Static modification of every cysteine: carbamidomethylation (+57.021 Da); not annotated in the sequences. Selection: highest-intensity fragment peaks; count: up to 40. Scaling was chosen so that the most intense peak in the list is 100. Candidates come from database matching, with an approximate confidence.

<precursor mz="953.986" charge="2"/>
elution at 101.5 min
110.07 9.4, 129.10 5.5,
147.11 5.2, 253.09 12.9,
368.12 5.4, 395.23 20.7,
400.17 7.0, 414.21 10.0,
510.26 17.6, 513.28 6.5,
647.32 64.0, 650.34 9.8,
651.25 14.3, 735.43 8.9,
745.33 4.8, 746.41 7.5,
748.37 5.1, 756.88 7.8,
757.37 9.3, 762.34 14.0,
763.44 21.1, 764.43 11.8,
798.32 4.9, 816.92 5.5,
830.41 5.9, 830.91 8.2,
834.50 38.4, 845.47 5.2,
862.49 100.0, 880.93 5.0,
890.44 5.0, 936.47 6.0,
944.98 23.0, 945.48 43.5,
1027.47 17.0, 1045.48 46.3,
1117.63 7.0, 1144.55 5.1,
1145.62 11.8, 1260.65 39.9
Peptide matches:
1) RGAEVHLVPWN(+0.98)HDFTK	99%
Modifications: deamidation on N11
Molecular formula: C87H127N25O24
Calculated monoisotopic mass: 1905.9486 Da
Cleavages seen: 11 of 15
Protein: Carbamoyl-phosphate synthase [ammonia], mitochondrial (CPS1, P31327)
Protein's organism: Homo sapiens
Measured neutral mass: 1905.957 Da
Order not fixed by the main ion series: R1-E4, P9-W10
Explained peaks: 110.07 (imm(H)) | 129.10 (y1-H2O) | 147.11 (y1) | 253.09 (int(N(+0.98)H)) | 368.12 (int(N(+0.98)HD)) | 395.23 (y3) | 400.17 (int(HDF)) | 414.21 (b4) | 510.26 (y4) | 513.28 (b5) | 647.32 (y5) | 650.34 (b6) | 651.25 (int(PWN(+0.98)HD)) | 756.88 (b13^2+) | 757.37 (b13^2+ 13C) | 762.34 (y6) | 798.32 (int(PWN(+0.98)HDF)) | 830.41 (b14^2+) | 830.91 (b14^2+ 13C) | 834.50 (a8) | 845.47 (b8-NH3) | 862.49 (b8) | 880.93 (b15^2+) | 944.98 (prec-H2O^2+) | 945.48 (prec-NH3^2+) | 1027.47 (y8-H2O) | 1045.48 (y8) | 1117.63 (a10) | 1144.55 (y9) | 1145.62 (b10) | 1260.65 (b11)

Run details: The material is from Homo sapiens. Experimental condition: method: Q Exactive, LC-MS/MS. Proteins were subjected to digestion with trypsin. Fragmented using HCD.